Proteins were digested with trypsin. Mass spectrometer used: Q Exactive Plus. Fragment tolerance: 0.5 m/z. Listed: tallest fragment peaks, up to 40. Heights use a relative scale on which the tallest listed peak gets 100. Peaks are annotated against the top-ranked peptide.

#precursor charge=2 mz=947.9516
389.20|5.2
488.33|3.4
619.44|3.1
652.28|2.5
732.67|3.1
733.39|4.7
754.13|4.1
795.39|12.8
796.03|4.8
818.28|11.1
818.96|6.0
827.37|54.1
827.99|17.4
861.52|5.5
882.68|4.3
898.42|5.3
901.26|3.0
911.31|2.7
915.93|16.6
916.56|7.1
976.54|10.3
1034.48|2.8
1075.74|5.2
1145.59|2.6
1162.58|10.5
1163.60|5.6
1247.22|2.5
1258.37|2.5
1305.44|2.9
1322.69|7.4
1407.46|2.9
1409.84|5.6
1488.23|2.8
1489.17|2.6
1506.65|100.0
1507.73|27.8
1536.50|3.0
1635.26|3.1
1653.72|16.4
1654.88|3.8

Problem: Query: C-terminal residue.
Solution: K (lysine).

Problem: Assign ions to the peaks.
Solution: [(488.33, "y(4)"), (619.44, "y(5)"), (732.67, "y(6)"), (861.52, "y(7)"), (976.54, "y(8)"), (1075.74, "y(9)"), (1162.58, "y(10)"), (1322.69, "y(11)"), (1409.84, "y(12)"), (1506.65, "y(13)"), (754.13, "y(13)(2+)"), (1653.72, "y(14)"), (827.37, "y(14)(2+)"), (389.20, "b(3)"), (733.39, "b(6)"), (1034.48, "b(9)"), (1407.46, "b(12)"), (1536.50, "b(13)"), (818.28, "y(14)-18(2+)"), (901.26, "b(8)-18"), (1507.73, "y(13)+i"), (1654.88, "y(14)+i")]

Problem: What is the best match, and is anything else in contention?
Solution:
* IQM(+15.99)PSC(+57.02)SVDELMEVIK - secure

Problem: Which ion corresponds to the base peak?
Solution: m/z 1506.65 is y(13): the last 13 residues (PSCSVDELMEVIK), charge 1+.

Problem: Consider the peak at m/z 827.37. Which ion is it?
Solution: The identity of the m/z 827.37 peak is y(14)(2+): the last 14 residues (MPSCSVDELMEVIK), charge 2+.